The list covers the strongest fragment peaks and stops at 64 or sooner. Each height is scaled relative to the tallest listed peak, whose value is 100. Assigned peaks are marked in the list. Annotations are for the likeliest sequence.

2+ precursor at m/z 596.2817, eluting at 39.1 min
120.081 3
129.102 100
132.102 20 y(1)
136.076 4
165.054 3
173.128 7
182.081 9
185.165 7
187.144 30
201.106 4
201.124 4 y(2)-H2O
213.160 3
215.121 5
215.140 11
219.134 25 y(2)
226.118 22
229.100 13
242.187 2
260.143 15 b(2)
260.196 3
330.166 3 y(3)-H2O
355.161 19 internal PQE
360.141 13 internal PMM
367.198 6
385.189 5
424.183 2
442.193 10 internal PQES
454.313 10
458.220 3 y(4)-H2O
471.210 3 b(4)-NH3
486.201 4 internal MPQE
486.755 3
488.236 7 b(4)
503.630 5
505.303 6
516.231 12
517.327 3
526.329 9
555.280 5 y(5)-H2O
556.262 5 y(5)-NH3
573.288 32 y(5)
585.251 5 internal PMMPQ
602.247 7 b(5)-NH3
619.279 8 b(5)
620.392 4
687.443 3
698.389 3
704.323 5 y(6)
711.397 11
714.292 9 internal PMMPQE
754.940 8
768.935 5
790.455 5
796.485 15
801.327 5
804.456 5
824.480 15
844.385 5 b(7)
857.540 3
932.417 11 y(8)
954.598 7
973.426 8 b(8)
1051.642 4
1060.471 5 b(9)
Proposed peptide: MKPMMPQESL (confidence 0.99)
Explained intensity: 38% | Bond coverage: 6 of 9 | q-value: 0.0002 | Organism: Homo sapiens | Observed mass: 1190.549 Da | Order not shown by the fragments: M1-K2, P3-M4, P6-Q7

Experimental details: In terms of species, the sample is from Homo sapiens. Sample details: strain: HEK 293T; extract: chymotrypsin digest. Enzyme used for proteolysis: chymotrypsin. Measured on Q Exactive (HCD).